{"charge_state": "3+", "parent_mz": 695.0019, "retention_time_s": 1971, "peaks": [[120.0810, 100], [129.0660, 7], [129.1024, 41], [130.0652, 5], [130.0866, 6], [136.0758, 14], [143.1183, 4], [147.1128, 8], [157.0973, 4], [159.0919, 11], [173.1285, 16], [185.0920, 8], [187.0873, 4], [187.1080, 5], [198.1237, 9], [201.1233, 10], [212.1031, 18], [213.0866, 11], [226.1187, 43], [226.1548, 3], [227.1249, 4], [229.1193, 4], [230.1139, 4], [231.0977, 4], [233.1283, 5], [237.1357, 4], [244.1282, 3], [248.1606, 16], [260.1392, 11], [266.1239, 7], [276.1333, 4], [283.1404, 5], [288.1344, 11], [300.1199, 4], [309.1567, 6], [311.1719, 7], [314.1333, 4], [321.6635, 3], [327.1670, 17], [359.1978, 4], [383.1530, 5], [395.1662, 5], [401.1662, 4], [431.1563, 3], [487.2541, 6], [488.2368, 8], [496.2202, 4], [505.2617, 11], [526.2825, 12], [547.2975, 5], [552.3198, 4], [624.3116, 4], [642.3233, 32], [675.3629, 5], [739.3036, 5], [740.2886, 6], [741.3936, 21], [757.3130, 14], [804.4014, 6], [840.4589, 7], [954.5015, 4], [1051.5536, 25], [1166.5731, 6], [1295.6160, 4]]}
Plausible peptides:
* GAFPQTWEDPNVVHQETK, probability 0.99
Modifications: none | Formula: C93H135N25O30 | Theoretical neutral mass: 2081.9807 Da | Error: +1.5 ppm | Explained intensity: 80% | Backbone bonds with an ion: 12 of 17 | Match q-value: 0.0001 | Protein match: Inorganic pyrophosphatase (AA0117_g6906, A0A177DNM8) | Location: 95-112 | Precursor neutral mass: 2081.984 Da | Residues whose order the peaks leave open: G1-A2, P4-W7, Q15-E16
Explained peaks: [(147.1128, "y(1)+"), (248.1606, "y(2)+"), (505.2617, "y(4)+"), (642.3233, "y(5)+"), (321.6635, "y(5)++"), (741.3936, "y(6)+"), (840.4589, "y(7)+"), (954.5015, "y(8)+"), (1051.5536, "y(9)+"), (526.2825, "y(9)++"), (1166.5731, "y(10)+"), (1295.6160, "y(11)+"), (129.0660, "b(2)+"), (276.1333, "b(3)+"), (129.1024, "y(1)-H2O+"), (130.0866, "y(1)-NH3+"), (487.2541, "y(4)-H2O+"), (488.2368, "y(4)-NH3+"), (244.1282, "y(4)-H2O++"), (624.3116, "y(5)-H2O+"), (185.0920, "int(DP-CO)"), (198.1237, "int(PQ-CO)"), (212.1031, "int(PN)"), (213.0866, "int(DP)"), (226.1187, "int(PQ)"), (230.1139, "int(QT)"), (231.0977, "int(ET)"), (237.1357, "int(VH)"), (260.1392, "int(TW-CO)"), (266.1239, "int(HQ)"), (288.1344, "int(TW)"), (309.1567, "int(PQT-H2O)"), (311.1719, "int(PNV)"), (327.1670, "int(PQT)"), (395.1662, "int(HQE)"), (431.1563, "int(WED)"), (547.2975, "int(PNVVH)"), (757.3130, "int(PQTWED)"), (120.0810, "imm. F"), (159.0919, "imm. W")]

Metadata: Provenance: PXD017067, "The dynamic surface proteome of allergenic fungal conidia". The sample: organism: Alternaria alternata; material: resting conidia. Cleavage enzyme: trypsin. For these measurements the instrument was Q Exactive.